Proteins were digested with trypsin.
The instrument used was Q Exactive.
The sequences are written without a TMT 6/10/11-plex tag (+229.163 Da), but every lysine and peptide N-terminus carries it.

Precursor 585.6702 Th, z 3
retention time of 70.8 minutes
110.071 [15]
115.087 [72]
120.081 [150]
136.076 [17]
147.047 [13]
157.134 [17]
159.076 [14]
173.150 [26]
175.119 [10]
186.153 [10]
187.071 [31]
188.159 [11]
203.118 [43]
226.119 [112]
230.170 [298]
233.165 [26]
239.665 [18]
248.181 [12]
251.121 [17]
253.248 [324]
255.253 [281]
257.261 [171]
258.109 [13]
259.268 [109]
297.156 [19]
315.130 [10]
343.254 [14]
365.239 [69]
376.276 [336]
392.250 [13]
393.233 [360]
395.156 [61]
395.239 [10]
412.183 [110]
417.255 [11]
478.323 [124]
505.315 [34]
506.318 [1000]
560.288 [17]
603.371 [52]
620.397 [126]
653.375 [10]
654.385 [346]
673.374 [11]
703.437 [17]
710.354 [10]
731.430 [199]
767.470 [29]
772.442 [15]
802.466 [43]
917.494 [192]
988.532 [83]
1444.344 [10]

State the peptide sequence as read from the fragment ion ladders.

Precursor m/z 585.6702 at 3+ works out to 1753.989 Da neutral mass.

y ladder, read from the C-terminal end, beginning with water plus a proton (19.018):
y1 376.276: +357.258 = K(+229.16)
y3 654.385: +278.109 = a gap consistent with D + Y, or F + M
y4 767.470: +113.085 = L/I
Spacing between the final y ion and MH+: 987.53 = a stretch of undetermined residues

b series, N-terminal residue first, counted from a proton (1.007):
b1 393.233: +392.226 = Y with the terminal +229.16
b2 506.318: +113.085 = L/I
b3 603.371: +97.053 = P
b4 731.430: +128.059 = Q
b5 802.466: +71.036 = A
b6 917.494: +115.028 = D
b7 988.532: +71.038 = A

What the steps support is YLPQADAL{278.109}K; they leave the rest open. L is written for L/I.

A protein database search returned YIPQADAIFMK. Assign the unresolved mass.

Gap 278.109 -> FM (278.109)
Calculated mass 1753.984 Da; observed 1753.989 Da.

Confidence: near certain
Fragment annotation: immonium F = 120.081 | immonium Y = 136.076 | internal AD-CO = 159.076 | internal AD = 187.071 | internal PQ = 226.119 | tag ion = 230.170 | internal ADA = 258.109 | internal PQA = 297.156 | internal QAD = 315.130 | a1 = 365.239 | y1 = 376.276 | b1 = 393.233 | internal PQAD = 412.183 | a2 = 478.323 | b2 = 506.318 | b3 = 603.371 | y3 = 654.385 | y10-NH3^2 = 673.374 | a4 = 703.437 | b4 = 731.430 | y4 = 767.470 | b5 = 802.466 | b6 = 917.494 | b7 = 988.532